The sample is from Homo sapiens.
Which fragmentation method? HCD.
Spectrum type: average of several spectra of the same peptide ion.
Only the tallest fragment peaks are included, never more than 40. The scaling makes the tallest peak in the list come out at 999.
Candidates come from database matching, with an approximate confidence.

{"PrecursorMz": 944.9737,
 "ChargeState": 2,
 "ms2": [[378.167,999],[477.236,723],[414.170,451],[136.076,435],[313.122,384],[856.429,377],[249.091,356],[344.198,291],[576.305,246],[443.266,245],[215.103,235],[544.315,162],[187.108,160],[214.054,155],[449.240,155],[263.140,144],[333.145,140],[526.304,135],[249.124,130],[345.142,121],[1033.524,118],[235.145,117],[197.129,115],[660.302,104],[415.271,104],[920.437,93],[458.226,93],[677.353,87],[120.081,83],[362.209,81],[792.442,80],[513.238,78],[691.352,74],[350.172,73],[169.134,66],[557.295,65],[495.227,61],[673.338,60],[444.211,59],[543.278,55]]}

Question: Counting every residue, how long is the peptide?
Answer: A total of 16 residues.

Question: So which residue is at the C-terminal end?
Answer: Phenylalanine, i.e. F.

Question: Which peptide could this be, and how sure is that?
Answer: DVYVVTDQIPVFVTM[+15.9949]F, probability 99%

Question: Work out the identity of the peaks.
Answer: immonium F 120.08; immonium Y 136.08; internal PV-CO 169.13; a2 187.11; internal PV 197.13; b2 215.10; internal VY-CO 235.15; internal TM[+15.9949] 249.09; y2-CH4SO 249.12; internal VY 263.14; y2 313.12; internal PVF 344.20; internal TDQ 345.14; a3 350.17; internal VYV 362.21; b3 378.17; y3 414.17; internal PVFV 443.27; internal VTDQ 444.21; a4 449.24; internal TDQI 458.23; b4 477.24; y4-H2O 495.23; y4 513.24; internal PVFVT 544.32; b5 576.31; y5 660.30; b6 677.35; internal PVFVTM[+15.9949] 691.35; y7-CH4SO 792.44; y7 856.43; b8 920.44; b9 1033.52

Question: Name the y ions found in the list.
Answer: y2, y3, y4, y5 and y7.

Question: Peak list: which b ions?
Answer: b2, b3, b4, b5, b6, b8 and b9.